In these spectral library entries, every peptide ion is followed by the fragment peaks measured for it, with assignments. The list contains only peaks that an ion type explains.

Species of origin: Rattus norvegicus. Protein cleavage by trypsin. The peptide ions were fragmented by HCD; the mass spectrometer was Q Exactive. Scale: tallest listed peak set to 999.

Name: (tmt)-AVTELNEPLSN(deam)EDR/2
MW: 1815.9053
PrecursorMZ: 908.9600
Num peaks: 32
158.092 54 y(1)-NH3
175.119 481 y(1)
230.170 447 cleaved tag
273.119 117 y(2)-NH3
273.212 284 a(1)
290.146 344 y(2)
301.206 493 b(1)
341.145 34 internal NEP
372.281 157 a(2)
400.275 344 b(2)
401.177 53 y(3)-H2O
402.161 33 y(3)-NH3
413.201 29 internal PLSN(deam)
419.188 999 y(3)
501.322 220 b(3)
516.205 34 y(4)-H2O
517.187 50 y(4)-NH3
534.215 268 y(4)
602.369 169 a(4)
604.219 48 y(5)-NH3
621.248 37 y(5)
630.366 483 b(4)
715.456 34 a(5)
743.451 280 b(5)
813.374 42 y(7)-H2O
831.381 291 y(7)
857.491 296 b(6)
958.544 91 a(7)
986.534 312 b(7)
1187.561 138 y(10)
1417.648 33 y(12)
1516.710 50 y(13)
Estimated probability: 99%

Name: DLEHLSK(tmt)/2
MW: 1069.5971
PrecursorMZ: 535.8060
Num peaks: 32
102.055 42 E immonium
110.071 890 H immonium
201.123 390 a(2)
223.155 170 internal HL-CO
229.118 127 b(2)
230.170 173 cleaved tag
239.113 32 internal EH-CO
249.098 152 internal EH-H2O
251.150 141 internal HL
267.108 169 internal EH
338.182 11 internal HLS
348.223 43 y(4)-H2O(2+)
357.228 254 y(4)(2+)
358.160 10 b(3)
362.182 34 internal LEH-H2O
376.275 182 y(1)
380.192 67 internal LEH
412.744 41 y(5)-H2O(2+)
421.750 18 y(5)(2+)
445.299 21 y(2)-H2O
463.307 999 y(2)
467.224 86 a(4)
477.209 19 b(4)-H2O
478.291 11 y(6)(2+)
495.219 152 b(4)
526.804 25 parent-H2O(2+)
558.378 20 y(3)-H2O
576.391 696 y(3)
580.308 30 a(5)
608.303 32 b(5)
713.449 145 y(4)
842.494 24 y(5)
Estimated probability: 99%

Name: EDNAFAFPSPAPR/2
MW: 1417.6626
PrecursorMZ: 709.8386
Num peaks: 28
102.055 104 a(1)
112.087 118 R-NH3 immonium
120.081 510 F immonium
158.092 235 y(1)-NH3
175.119 354 y(1)
185.092 149 internal PS
186.087 47 internal NA
191.117 105 internal AF-CO
219.113 127 internal AF
227.066 332 b(2)-H2O
230.077 185 internal DN
245.077 186 b(2)
255.145 463 y(2)-NH3
272.171 210 y(2)
301.114 121 internal DNA
341.109 884 b(3)-H2O
353.181 169 internal PSPA
359.119 254 b(3)
402.160 53 a(4)
412.146 333 b(4)-H2O
423.235 138 y(4)-NH3
430.156 174 b(4)
440.262 239 y(4)
527.293 107 y(5)
624.346 999 y(6)
771.413 467 y(7)
842.453 446 y(8)
989.518 181 y(9)
Estimated probability: 99%

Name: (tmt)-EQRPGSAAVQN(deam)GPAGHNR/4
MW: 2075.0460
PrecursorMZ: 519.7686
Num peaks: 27
101.071 125 Q immonium
102.055 149 E immonium
110.072 164 H immonium
145.061 54 internal GS
175.119 250 y(1)
213.614 122 y(3)(2+)
230.170 268 cleaved tag
289.161 54 y(2)
326.169 326 y(6)(2+)
354.681 132 y(7)(2+)
359.213 45 b(1)
426.219 39 y(3)
466.215 51 y(4)-NH3
478.262 203 b(7)(2+)
483.242 370 y(4)
513.780 999 b(8)(2+)
554.279 443 y(5)
563.314 487 b(9)(2+)
627.343 273 b(10)(2+)
651.331 290 y(6)
684.855 146 b(11)(2+)
704.357 49 b(12)-H2O(2+)
704.857 50 b(12)-NH3(2+)
708.353 271 y(7)
713.367 282 b(12)(2+)
823.377 113 y(8)
1026.559 81 b(8)
Estimated probability: 99%